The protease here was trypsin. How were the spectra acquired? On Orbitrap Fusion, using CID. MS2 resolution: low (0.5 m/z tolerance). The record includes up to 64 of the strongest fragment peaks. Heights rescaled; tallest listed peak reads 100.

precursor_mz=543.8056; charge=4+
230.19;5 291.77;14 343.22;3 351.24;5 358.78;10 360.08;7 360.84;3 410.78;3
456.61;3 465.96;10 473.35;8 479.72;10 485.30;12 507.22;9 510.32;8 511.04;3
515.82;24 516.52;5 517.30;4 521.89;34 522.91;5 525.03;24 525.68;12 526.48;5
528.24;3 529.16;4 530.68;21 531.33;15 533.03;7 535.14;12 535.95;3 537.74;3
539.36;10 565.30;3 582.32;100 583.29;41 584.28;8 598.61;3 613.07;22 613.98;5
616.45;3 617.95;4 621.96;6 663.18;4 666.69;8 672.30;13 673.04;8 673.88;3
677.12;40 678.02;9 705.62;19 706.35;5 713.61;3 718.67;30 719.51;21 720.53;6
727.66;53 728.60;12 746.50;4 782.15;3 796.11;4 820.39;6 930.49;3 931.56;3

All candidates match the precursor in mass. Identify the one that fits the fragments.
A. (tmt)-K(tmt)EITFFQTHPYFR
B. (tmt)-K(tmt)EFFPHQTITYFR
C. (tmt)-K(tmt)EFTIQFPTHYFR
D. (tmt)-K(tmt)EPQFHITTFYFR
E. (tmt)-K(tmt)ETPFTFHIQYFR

A, which is (tmt)-K(tmt)EITFFQTHPYFR.

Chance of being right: 0.99
Fragment annotation: y4++ 291.77, b2++ 358.78, y6++ 410.78, b4++ or y7-H2O++ 465.96, y3 485.30, b9+++ 531.33, y4 582.32, y4 isotope 583.29, b6++ or y9-H2O++ 613.07, y9++ 621.96, y10++ 672.30, b7++ 677.12, b8-H2O++ 718.67, b8++ 727.66, b9++ 796.11, y6 820.39